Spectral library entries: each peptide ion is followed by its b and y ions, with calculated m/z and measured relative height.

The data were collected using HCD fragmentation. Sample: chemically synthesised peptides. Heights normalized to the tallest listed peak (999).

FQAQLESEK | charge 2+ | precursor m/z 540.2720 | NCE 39
[147.113,490] = y1 | [276.134,659] = b2 | [347.171,130] = b3 |
[363.187,999] = y3 | [475.230,40] = b4 | [492.230,490] = y4 |
[605.314,599] = y5 | [717.357,50] = b6 | [733.373,200] = y6 |
[804.410,999] = y7 | [932.468,80] = y8

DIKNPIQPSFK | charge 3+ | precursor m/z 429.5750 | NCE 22
[147.113,70] = y1 | [229.118,130] = b2 | [239.637,110] = y4++ |
[284.658,110] = b5++ | [294.181,70] = y2 | [303.666,10] = y5++ |
[341.200,90] = b6++ | [357.213,90] = b3 | [381.213,100] = y3 |
[405.229,50] = b7++ | [408.734,40] = y7++ | [465.756,20] = y8++ |
[471.256,579] = b4 | [478.266,999] = y4 | [529.803,360] = y9++ |
[568.309,460] = b5 | [586.345,20] = y10++ | [606.325,709] = y5 |
[681.393,230] = b6 | [809.452,20] = b7 | [816.461,40] = y7 |
[930.504,20] = y8

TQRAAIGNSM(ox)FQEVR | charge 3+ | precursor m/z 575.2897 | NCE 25
[175.119,200] = y1 | [230.114,50] = b2 | [264.648,40] = b5++ |
[266.148,20] = y4++ | [274.187,230] = y2 | [321.190,50] = b6++ |
[339.682,100] = y5++ | [349.701,10] = b7++ | [386.215,40] = b3 |
[403.230,290] = y3 | [406.722,70] = b8++ | [413.200,150] = y6++ |
[450.238,210] = b9++ | [456.716,270] = y7++ | [457.252,30] = b4 |
[513.737,70] = y8++ | [523.756,110] = b10++ | [528.289,310] = b5 |
[531.289,500] = y4 | [542.248,30] = y9++ | [597.290,50] = b11++ |
[598.790,60] = y10++ | [641.373,430] = b6 | [661.320,70] = b12++ |
[678.357,999] = y5 | [698.394,270] = b7 | [725.841,80] = b13++ |
[747.878,90] = y13++ | [775.375,20] = b14++ | [812.437,430] = b8 |
[825.392,230] = y6 | [899.469,90] = b9 | [912.424,200] = y7 |
[1026.467,30] = y8 | [1046.505,80] = b10 | [1083.489,90] = y9 |
[1193.573,20] = b11

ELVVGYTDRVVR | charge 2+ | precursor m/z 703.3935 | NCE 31
[175.119,799] = y1 | [243.134,999] = b2 | [342.202,599] = b3 |
[529.357,599] = y4 | [582.330,400] = y10++ | [638.872,599] = y11++ |
[1231.668,400] = b11

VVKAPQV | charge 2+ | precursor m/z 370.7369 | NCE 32
[118.086,210] = y1 | [199.144,180] = b2 | [246.145,120] = y2 |
[248.168,40] = b5++ | [327.239,50] = b3 | [343.198,999] = y3 |
[398.276,300] = b4 | [414.235,210] = y4 | [495.329,50] = b5 |
[542.330,360] = y5 | [623.388,30] = b6 | [641.398,170] = y6

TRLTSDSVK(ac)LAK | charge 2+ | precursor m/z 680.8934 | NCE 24
[147.113,609] = y1 | [218.150,749] = y2 | [258.156,130] = b2 |
[331.234,430] = y3 | [501.340,240] = y4 | [515.780,849] = b9++ |
[572.322,280] = b10++ | [607.841,150] = b11++ | [674.347,999] = b6 |
[687.440,719] = y6 | [761.379,120] = b7 | [860.447,430] = b8 |
[889.499,60] = y8 | [990.547,120] = y9 | [1030.553,819] = b9 |
[1103.631,170] = y10 | [1143.637,589] = b10 | [1214.674,589] = b11

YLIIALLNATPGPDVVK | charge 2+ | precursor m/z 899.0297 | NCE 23
[147.113,70] = y1 | [246.181,80] = y2 | [277.155,150] = b2 |
[345.250,20] = y3 | [390.239,210] = b3 | [503.323,100] = b4 |
[557.329,30] = y5 | [574.360,320] = b5 | [614.351,40] = y6 |
[687.444,410] = b6 | [704.414,40] = y14++ | [711.404,999] = y7 |
[760.956,20] = y15++ | [800.528,220] = b7 | [812.451,390] = y8 |
[883.488,210] = y9 | [914.571,70] = b8 | [985.608,170] = b9 |
[997.531,519] = y10 | [1086.656,220] = b10 | [1110.615,310] = y11 |
[1223.699,200] = y12 | [1294.737,180] = y13 | [1407.821,60] = y14 |
[1520.905,10] = y15 | [1650.947,10] = b16

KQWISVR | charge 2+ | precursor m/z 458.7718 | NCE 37
[175.119,378] = y1 | [257.161,134] = b2 | [274.187,61] = y2 |
[361.219,244] = y3 | [443.240,24] = b3 | [474.303,305] = y4 |
[643.356,61] = b5 | [660.383,999] = y5 | [788.441,548] = y6

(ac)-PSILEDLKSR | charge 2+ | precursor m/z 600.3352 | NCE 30
[175.119,40] = y1 | [227.103,400] = b2 | [262.151,130] = y2 |
[340.187,589] = b3 | [390.246,110] = y3 | [430.745,150] = y7++ |
[453.271,240] = b4 | [487.287,240] = y8++ | [503.330,170] = y4 |
[582.313,60] = b5 | [618.357,290] = y5 | [697.340,40] = b6 |
[747.400,719] = y6 | [810.424,10] = b7 | [860.484,999] = y7 |
[973.568,120] = y8 | [1060.600,270] = y9

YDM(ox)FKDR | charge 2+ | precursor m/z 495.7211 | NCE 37
[175.119,979] = y1 | [279.098,420] = b2 | [283.158,60] = y4++ |
[290.146,380] = y2 | [356.676,220] = y5++ | [414.189,220] = y6++ |
[418.241,599] = y3 | [426.133,100] = b3 | [565.309,999] = y4 |
[712.345,160] = y5 | [827.372,180] = y6

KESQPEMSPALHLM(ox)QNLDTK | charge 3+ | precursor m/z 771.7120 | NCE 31
[147.113,266] = y1 | [248.160,999] = y2 | [258.145,200] = b2 |
[345.177,67] = b3 | [363.187,100] = y3 | [473.235,100] = b4 |
[558.279,200] = y9++ | [590.314,33] = y5 | [668.322,166] = b12++ |
[698.866,133] = y12++ | [699.331,133] = b6 | [718.373,67] = y6 |
[724.864,67] = b13++ | [742.382,33] = y13++ | [830.371,33] = b7 |
[862.411,33] = b15++ | [865.408,133] = y7 | [917.403,33] = b8 |
[919.432,33] = b16++ | [920.950,466] = y16++ | [978.492,200] = y8 |
[1028.495,33] = y18++ | [1033.488,200] = b18++ | [1085.493,166] = b10 |
[1115.551,67] = y9 | [1198.577,200] = b11

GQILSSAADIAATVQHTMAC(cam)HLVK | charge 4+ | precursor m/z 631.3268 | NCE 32
[147.113,50] = y1 | [186.087,999] = b2 | [246.181,80] = y2 |
[299.171,380] = b3 | [359.265,60] = y3 | [412.255,70] = b4 |
[496.324,50] = y4 | [499.287,50] = b5 | [548.773,70] = y9++ |
[586.320,20] = b6 | [612.802,70] = y10++ | [656.355,50] = y5 |
[657.357,70] = b7 | [662.337,100] = y11++ | [704.351,50] = y20+++ |
[712.860,250] = y12++ | [727.392,80] = y6 | [728.394,50] = b8 |
[748.379,470] = y13++ | [783.898,719] = y14++ | [840.440,170] = y15++ |
[843.421,150] = b9 | [858.432,90] = y7 | [897.953,190] = y16++ |
[898.454,220] = b18++ | [933.472,170] = y17++ | [933.973,210] = b19++ |
[956.505,20] = b10 | [959.480,150] = y8 | [968.990,80] = y18++ |
[1012.506,90] = y19++ | [1056.022,160] = y20++ | [1096.539,140] = y9 |
[1112.564,10] = y21++ | [1224.598,70] = y10 | [1323.666,30] = y11 |
[1424.714,20] = y12 | [1495.751,20] = y13 | [1566.788,20] = y14

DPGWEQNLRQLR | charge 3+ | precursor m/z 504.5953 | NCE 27
[175.119,30] = y1 | [213.087,110] = b2 | [270.108,90] = b3 |
[343.227,10] = y5++ | [400.248,30] = y6++ | [456.188,30] = b4 |
[464.278,160] = y7++ | [528.799,609] = y8++ | [621.839,360] = y9++ |
[650.349,999] = y10++ | [698.876,30] = y11++

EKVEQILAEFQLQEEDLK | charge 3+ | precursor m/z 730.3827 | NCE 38
[147.113,539] = y1 | [258.145,190] = b2 | [260.197,999] = y2 |
[307.661,20] = b5++ | [357.213,210] = b3 | [364.203,30] = b6++ |
[375.224,430] = y3 | [420.745,40] = b7++ | [456.263,20] = b8++ |
[486.256,290] = b4 | [504.266,440] = y4 | [575.293,10] = y9++ |
[614.314,260] = b5 | [633.309,589] = y5 | [727.398,440] = b6 |
[761.368,440] = y6 | [840.483,170] = b7 | [874.452,659] = y7 |
[911.520,170] = b8 | [1002.510,150] = y8 | [1040.562,220] = b9 |
[1149.579,120] = y9 | [1187.631,40] = b10 | [1278.621,40] = y10 |
[1315.689,20] = b11 | [1349.658,50] = y11